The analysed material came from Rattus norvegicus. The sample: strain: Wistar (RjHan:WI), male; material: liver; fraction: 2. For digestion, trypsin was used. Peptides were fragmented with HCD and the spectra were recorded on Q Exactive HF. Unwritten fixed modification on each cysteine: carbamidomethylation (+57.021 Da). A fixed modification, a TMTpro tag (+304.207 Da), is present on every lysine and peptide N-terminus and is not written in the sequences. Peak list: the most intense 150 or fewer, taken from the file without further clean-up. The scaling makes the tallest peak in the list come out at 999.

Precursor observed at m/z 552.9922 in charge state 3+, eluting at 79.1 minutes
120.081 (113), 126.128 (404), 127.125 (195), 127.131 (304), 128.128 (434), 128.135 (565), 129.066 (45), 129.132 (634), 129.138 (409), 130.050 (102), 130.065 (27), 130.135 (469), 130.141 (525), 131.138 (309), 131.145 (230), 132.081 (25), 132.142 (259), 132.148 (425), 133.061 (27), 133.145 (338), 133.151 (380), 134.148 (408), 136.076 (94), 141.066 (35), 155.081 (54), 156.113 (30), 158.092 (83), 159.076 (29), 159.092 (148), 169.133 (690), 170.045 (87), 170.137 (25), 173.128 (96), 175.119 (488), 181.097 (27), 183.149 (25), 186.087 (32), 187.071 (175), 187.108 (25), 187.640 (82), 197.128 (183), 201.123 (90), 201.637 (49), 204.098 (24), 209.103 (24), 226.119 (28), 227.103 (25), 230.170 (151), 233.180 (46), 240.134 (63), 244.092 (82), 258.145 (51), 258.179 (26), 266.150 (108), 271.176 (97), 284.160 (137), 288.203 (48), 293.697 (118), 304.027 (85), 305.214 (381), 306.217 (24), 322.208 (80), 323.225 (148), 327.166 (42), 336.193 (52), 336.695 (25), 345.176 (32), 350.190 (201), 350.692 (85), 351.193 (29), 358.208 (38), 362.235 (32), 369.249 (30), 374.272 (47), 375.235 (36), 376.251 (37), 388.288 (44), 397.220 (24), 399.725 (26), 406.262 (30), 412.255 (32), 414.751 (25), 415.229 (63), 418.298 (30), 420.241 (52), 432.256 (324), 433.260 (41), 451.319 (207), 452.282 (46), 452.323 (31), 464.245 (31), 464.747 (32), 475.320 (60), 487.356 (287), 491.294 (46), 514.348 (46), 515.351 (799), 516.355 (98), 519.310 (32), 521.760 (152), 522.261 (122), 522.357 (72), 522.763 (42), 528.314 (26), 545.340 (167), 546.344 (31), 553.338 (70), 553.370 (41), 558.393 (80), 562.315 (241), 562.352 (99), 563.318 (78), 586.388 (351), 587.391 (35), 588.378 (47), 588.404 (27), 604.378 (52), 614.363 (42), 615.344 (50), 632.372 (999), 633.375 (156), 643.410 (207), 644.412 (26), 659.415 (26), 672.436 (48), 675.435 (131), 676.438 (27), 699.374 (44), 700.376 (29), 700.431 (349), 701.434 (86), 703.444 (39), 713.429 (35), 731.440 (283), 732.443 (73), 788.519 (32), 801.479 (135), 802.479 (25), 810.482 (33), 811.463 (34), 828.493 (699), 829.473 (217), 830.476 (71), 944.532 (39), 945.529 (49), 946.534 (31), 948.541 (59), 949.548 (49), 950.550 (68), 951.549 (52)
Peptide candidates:
  PLAGGEPVSLGSLR: 99%
PTMs: only the fixed ones
Formula: C67[13C]7H126N18[15N]2O22
Calculated mass: 1655.9531 Da
Precursor mass error: +1.0 ppm
Bond coverage: 12 of 13
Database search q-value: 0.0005
Protein: Glutathione peroxidase 1 (Gpx1, P04041)
Species: Rattus norvegicus
Precursor neutral mass: 1655.955 Da
Annotation: 175.12 (y1), 288.20 (y2), 375.24 (y3), 432.26 (y4), 545.34 (y5), 632.37 (y6), 731.44 (y7), 828.49 (y8), 414.75 (y8^2), 515.35 (b2), 586.39 (b3), 643.41 (b4), 700.43 (b5), 829.47 (b6), 158.09 (y1-NH3), 271.18 (y2-NH3), 358.21 (y3-NH3), 415.23 (y4-NH3), 528.31 (y5-NH3), 614.36 (y6-H2O), 615.34 (y6-NH3), 713.43 (y7-H2O), 810.48 (y8-H2O), 811.46 (b6-H2O), 374.27 (a1), 487.36 (a2), 558.39 (a3), 672.44 (a5), 801.48 (a6), 129.07 (internal AG), 159.08 (internal GE-CO), 169.13 (internal PV-CO), 173.13 (internal SL-CO), 186.09 (internal AGG), 187.07 (internal GE), 187.11 (internal VS), 197.13 (internal PV), 201.12 (internal SL), 227.10 (internal EP), 240.13 (internal SLG-H2O), 244.09 (internal GGE), 258.15 (internal SLG), 266.15 (internal PVS-H2O), 284.16 (internal PVS), 345.18 (internal SLGS), 305.21 (cleaved tag), 126.13 (reporter), 127.13 (reporter), 127.13 (reporter), 128.13 (reporter), 128.14 (reporter), 129.13 (reporter), 129.14 (reporter), 130.14 (reporter), 130.14 (reporter), 131.14 (reporter), 131.15 (reporter), 132.14 (reporter), 132.15 (reporter), 133.15 (reporter), 133.15 (reporter), 134.15 (reporter), 170.14 (internal PV-CO isotope), 306.22 (cleaved tag isotope), 433.26 (y4 isotope), 516.36 (b2 isotope), 546.34 (y5 isotope), 587.39 (b3 isotope), 633.38 (y6 isotope), 644.41 (b4 isotope), 701.43 (b5 isotope), 732.44 (y7 isotope), 802.48 (a6 isotope), 830.48 (b6 isotope)